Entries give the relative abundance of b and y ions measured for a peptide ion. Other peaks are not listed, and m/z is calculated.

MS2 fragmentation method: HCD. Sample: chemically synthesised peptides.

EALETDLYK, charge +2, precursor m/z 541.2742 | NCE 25
	(147.11 15) [y1]
	(201.09 26) [b2]
	(310.18 20) [y2]
	(314.17 5) [b3]
	(384.69 2) [y6++]
	(423.26 10) [y3]
	(441.23 40) [y7++]
	(443.21 1) [b4]
	(476.75 2) [y8++]
	(538.29 22) [y4]
	(639.33 100) [y5]
	(768.38 99) [y6]
	(881.46 47) [y7]
	(952.50 6) [y8]

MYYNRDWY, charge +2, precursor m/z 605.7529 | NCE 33
	(182.08 13) [y1]
	(295.11 11) [b2]
	(368.16 1) [y2]
	(639.29 5) [y4]
	(728.32 1) [b5]
	(753.33 32) [y5]
	(843.35 19) [b6]
	(916.39 100) [y6]
	(1029.42 4) [b7]
	(1079.46 37) [y7]

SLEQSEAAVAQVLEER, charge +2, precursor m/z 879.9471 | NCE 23
	(175.12 8) [y1]
	(201.12 10) [b2]
	(304.16 14) [y2]
	(330.17 9) [b3]
	(433.20 34) [y3]
	(458.22 17) [b4]
	(545.26 13) [b5]
	(546.29 31) [y4]
	(645.36 19) [y5]
	(674.30 13) [b6]
	(715.37 11) [y13++]
	(745.34 20) [b7]
	(773.42 34) [y6]
	(779.89 11) [y14++]
	(816.37 30) [b8]
	(844.45 100) [y7]
	(915.44 32) [b9]
	(943.52 54) [y8]
	(986.48 12) [b10]
	(1014.56 47) [y9]
	(1085.59 44) [y10]
	(1114.54 6) [b11]
	(1213.61 11) [b12]
	(1214.64 25) [y11]
	(1301.67 26) [y12]
	(1326.69 7) [b13]
	(1429.73 5) [y13]
	(1455.73 1) [b14]

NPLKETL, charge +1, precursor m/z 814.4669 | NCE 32
	(212.10 50) [b2]
	(325.19 100) [b3]
	(453.28 31) [b4]
	(490.29 68) [y4]
	(582.32 69) [b5]
	(603.37 11) [y5]
	(683.37 31) [b6]
	(700.42 23) [y6]

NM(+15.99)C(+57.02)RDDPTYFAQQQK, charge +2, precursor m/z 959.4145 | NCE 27
	(147.11 7) [y1]
	(275.17 17) [y2]
	(403.23 12) [y3]
	(531.29 16) [y4]
	(602.33 25) [y5]
	(693.24 9) [b5]
	(749.39 28) [y6]
	(808.27 100) [b6]
	(822.33 7) [b13++]
	(1110.56 75) [y9]
	(1169.44 21) [b9]
	(1225.58 11) [y10]
	(1316.50 25) [b10]
	(1387.54 26) [b11]
	(1515.60 13) [b12]
	(1643.66 10) [b13]

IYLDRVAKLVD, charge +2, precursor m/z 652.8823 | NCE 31
	(134.04 2) [y1]
	(233.11 30) [y2]
	(277.15 36) [b2]
	(346.20 5) [y3]
	(390.24 2) [b3]
	(400.75 3) [y7++]
	(416.24 2) [b7++]
	(474.29 7) [y4]
	(480.29 21) [b8++]
	(514.81 5) [y9++]
	(536.83 100) [b9++]
	(545.33 2) [y5]
	(586.36 50) [b10++]
	(596.34 16) [y10++]
	(661.37 6) [b5]
	(760.44 7) [b6]
	(800.50 7) [y7]
	(831.47 33) [b7]
	(915.53 8) [y8]
	(959.57 72) [b8]
	(1028.61 27) [y9]
	(1072.65 26) [b9]
	(1191.67 9) [y10]

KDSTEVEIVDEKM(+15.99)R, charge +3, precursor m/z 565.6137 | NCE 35
	(175.12 18) [y1]
	(225.63 4) [y3++]
	(244.13 17) [b2]
	(290.15 17) [y4++]
	(322.15 11) [y2]
	(330.66 2) [b6++]
	(331.16 5) [b3]
	(347.66 19) [y5++]
	(395.18 6) [b7++]
	(397.20 27) [y6++]
	(432.21 4) [b4]
	(450.25 18) [y3]
	(451.73 2) [b8++]
	(453.74 13) [y7++]
	(518.26 8) [y8++]
	(561.25 45) [b5]
	(567.79 9) [y9++]
	(579.29 33) [y4]
	(632.32 14) [y10++]
	(660.32 53) [b6]
	(682.84 4) [y11++]
	(687.34 1) [b12++]
	(694.32 100) [y5]
	(726.36 10) [y12++]
	(783.87 15) [y13++]
	(789.36 100) [b7]
	(793.39 69) [y6]
	(902.45 34) [b8]
	(906.47 25) [y7]
	(1001.51 2) [b9]
	(1035.51 19) [y8]
	(1116.54 4) [b10]
	(1134.58 4) [y9]
	(1263.62 1) [y10]